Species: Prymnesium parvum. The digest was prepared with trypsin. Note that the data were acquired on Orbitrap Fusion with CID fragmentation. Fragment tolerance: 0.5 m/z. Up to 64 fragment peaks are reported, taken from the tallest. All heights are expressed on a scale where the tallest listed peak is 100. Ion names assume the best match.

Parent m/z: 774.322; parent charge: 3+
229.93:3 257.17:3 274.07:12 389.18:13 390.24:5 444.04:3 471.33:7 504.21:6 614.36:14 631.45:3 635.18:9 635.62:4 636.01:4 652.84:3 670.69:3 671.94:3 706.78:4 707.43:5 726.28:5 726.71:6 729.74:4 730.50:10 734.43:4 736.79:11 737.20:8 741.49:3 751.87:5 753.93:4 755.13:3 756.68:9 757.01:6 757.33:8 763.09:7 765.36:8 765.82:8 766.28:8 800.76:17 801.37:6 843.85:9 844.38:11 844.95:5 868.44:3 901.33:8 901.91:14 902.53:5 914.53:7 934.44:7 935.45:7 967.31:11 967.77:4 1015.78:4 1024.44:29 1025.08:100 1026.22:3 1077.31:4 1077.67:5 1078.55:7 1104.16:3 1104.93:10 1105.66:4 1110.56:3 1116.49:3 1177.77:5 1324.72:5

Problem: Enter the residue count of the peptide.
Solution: 21 residues.

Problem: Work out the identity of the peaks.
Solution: y4 at 504.21 | y6 at 730.50 | y14(2+) at 756.68 | y15(2+) at 800.76 | y16(2+) at 844.38 | y17(2+) at 901.33 | y18(2+) at 967.31 | y20(2+) at 1104.93 | y20(3+) at 736.79 | b3 at 389.18 | y2 or b2 at 274.07 | b5 or y11(2+) at 635.18 | y19(2+) or b19(2+) at 1024.44 | b3 isotope at 390.24

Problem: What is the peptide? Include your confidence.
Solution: IC(+57.02)DMDSSTAADTADHPEETVR (firm)